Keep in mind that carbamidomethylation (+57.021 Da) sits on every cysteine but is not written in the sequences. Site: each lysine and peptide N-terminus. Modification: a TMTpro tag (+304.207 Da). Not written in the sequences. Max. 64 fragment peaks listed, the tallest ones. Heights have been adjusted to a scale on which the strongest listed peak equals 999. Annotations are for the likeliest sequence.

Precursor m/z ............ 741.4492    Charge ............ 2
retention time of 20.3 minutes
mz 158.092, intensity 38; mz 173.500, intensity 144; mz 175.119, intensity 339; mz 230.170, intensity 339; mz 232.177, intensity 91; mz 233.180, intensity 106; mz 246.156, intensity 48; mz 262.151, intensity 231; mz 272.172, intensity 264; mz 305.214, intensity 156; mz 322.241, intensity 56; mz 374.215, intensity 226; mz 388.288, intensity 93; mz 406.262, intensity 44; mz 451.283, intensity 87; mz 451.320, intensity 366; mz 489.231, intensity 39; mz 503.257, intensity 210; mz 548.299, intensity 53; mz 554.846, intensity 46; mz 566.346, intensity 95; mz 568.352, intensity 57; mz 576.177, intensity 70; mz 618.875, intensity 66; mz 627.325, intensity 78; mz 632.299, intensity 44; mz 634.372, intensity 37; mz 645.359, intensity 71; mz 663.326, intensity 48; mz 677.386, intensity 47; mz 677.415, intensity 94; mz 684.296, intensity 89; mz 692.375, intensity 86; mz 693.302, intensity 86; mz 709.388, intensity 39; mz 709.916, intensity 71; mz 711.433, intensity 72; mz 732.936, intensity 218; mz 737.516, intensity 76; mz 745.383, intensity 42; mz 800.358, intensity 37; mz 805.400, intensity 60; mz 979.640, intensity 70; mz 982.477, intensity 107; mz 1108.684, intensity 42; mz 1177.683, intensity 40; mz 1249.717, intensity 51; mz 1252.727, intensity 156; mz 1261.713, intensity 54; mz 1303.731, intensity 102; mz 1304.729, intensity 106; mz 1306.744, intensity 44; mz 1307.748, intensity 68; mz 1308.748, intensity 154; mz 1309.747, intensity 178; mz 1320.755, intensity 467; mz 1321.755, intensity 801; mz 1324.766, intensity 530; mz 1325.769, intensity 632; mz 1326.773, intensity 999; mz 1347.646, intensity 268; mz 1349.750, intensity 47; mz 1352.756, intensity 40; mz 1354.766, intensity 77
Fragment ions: 158.092 = y1-NH3, 175.119 = y1, 246.156 = y2, 305.214 = cleaved tag, 374.215 = y3, 503.257 = y4, 554.846 = b4++, 618.875 = b5++, 632.299 = y5, 732.936 = parent-NH3++, 737.516 = b1, 745.383 = y6, 979.640 = b3, 1108.684 = b4
Peptide: KLEEQAR
Chance of being right: 99%
Could also be: n/a
Molecular formula: C52[13C]14H114N14[15N]4O19
Theoretical neutral mass: 1480.8859 Da
Mass error: -1.4 ppm
Share of listed intensity explained: 17%
Bonds covered: 6 of 6
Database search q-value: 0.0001
Order taken from the database: none

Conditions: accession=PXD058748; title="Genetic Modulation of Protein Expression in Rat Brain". Species: Rattus norvegicus. Conditions of this sample: material: whole brain. The protein sample was treated with trypsin for digestion. The mass spectrometer used was Orbitrap Fusion, with HCD as the fragmentation method.